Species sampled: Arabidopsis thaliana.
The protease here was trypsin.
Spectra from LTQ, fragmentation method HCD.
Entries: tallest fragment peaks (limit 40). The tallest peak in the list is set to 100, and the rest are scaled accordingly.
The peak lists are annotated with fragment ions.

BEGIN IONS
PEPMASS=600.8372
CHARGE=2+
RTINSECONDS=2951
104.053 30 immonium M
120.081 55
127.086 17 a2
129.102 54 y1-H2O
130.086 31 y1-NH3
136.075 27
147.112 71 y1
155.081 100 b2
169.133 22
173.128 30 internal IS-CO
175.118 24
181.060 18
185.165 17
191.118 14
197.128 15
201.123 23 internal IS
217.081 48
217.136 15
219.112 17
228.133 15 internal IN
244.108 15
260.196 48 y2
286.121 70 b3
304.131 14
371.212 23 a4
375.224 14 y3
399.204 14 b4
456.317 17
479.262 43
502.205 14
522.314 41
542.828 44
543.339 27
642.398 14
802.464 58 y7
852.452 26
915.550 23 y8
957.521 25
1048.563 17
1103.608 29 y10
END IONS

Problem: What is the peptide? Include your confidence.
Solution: PGMISINLDLK
Posterior probability: 0.99

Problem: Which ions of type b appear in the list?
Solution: b2, b3 and b4.

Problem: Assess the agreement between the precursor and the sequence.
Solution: By calculation the m/z is 600.8365, which means an error of +1.2 ppm.